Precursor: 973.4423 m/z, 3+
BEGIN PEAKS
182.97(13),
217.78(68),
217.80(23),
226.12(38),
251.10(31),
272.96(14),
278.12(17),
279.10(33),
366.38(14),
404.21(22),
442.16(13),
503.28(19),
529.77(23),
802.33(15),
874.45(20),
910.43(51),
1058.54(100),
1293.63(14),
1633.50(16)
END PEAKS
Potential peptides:
1. DYYNPQPYPSYEGGAGTPSGTAAAVAADK, 60%
2. none of these, 40%
Assignments:
BEGIN PEAKS
182.97(13) unassigned,
217.78(68) unassigned,
217.80(23) unassigned,
226.12(38) int(PQ),
251.10(31) a2,
272.96(14) unassigned,
278.12(17) unassigned,
279.10(33) b2,
366.38(14) unassigned,
404.21(22) y4,
442.16(13) b3,
503.28(19) y5,
529.77(23) y12^2,
802.33(15) unassigned,
874.45(20) y10,
910.43(51) unassigned,
1058.54(100) y12,
1293.63(14) unassigned,
1633.50(16) unassigned
END PEAKS

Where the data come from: Sampled organism(s): Homo sapiens. Experimental condition: material: cells; extract: streptavidin pull-down of biotinylated proteins. Proteins were cut into peptides with trypsin. Mass spectrometer used: Q Exactive HF. Multiply charged fragments may be listed at their singly charged m/z, since the data were charge-deconvoluted.